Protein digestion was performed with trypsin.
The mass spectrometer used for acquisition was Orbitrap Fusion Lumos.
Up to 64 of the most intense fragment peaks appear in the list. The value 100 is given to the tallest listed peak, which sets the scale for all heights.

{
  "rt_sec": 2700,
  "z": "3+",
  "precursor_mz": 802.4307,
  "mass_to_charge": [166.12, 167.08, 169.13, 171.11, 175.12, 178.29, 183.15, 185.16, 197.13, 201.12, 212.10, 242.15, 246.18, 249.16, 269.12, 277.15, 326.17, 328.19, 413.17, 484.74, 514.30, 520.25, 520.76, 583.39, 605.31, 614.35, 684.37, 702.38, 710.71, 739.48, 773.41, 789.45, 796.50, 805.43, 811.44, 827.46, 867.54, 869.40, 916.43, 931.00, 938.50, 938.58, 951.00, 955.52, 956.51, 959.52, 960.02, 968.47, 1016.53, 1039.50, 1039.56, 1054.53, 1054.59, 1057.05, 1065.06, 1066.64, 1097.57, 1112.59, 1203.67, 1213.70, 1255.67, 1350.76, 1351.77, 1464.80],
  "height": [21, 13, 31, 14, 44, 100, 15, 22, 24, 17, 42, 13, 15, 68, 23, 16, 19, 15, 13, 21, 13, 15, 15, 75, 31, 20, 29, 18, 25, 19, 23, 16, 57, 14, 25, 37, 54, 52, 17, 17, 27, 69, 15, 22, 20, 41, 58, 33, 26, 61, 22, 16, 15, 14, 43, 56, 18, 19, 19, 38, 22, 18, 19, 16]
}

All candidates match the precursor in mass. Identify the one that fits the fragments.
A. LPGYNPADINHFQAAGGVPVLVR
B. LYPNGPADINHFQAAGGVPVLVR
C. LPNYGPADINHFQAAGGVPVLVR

LYPNGPADINHFQAAGGVPVLVR, labeled B. b and y ion matches: 12 for A, 16 for B and 13 for C.

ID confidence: 0.99
Peak identities: y1 175.12 | a2 249.16 | int PNG 269.12 | b2 277.15 | y5 583.39 | y7 739.48 | y15++ 789.45 | y8 796.50 | y9 867.54 | y18++ 931.00 | y10 938.58 | y19-NH3++ 951.00 | y19++ 959.52 | y19++ isotope 960.02 | y20++ 1016.53 | y21++ 1065.06 | y11 1066.64 | y12 1213.70 | y13 1350.76 | y13 isotope 1351.77 | y14 1464.80